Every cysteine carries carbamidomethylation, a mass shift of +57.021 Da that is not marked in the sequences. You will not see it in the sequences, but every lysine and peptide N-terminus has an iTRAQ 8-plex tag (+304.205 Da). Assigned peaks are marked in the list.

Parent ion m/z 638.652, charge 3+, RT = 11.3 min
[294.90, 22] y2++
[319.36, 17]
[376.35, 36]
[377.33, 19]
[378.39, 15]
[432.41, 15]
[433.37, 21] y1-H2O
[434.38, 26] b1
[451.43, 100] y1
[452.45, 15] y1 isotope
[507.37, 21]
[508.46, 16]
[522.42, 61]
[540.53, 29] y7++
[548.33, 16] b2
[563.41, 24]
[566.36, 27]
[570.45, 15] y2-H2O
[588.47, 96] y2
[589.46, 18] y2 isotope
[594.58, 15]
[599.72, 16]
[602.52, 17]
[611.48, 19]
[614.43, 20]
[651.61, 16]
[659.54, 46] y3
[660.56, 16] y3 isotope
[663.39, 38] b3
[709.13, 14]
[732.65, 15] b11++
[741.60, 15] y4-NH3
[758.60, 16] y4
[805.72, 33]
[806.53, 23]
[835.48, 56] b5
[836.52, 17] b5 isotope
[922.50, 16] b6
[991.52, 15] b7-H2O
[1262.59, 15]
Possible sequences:
#1 ENN[+0.9840]GDSSM[+15.9949]VAHK (prob. 0.95)
Elemental formula: C64[13C]14H128N22[15N]2O29S
Intensity explained: 58%
Protein match: Protein phosphatase 1E (Ppm1e, Q80Z30)
Protein positions: 453-464

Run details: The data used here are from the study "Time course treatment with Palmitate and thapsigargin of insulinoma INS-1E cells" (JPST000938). The specimen is from Rattus rattus. Conditions of this sample: material: INS-1E insulinoma cells; strain: INS-1E. Protease for the digest: trypsin. For these measurements the instrument was LTQ Orbitrap Velos and fragmentation was done by CID. The fragment scans are low resolution (about ±0.5 m/z).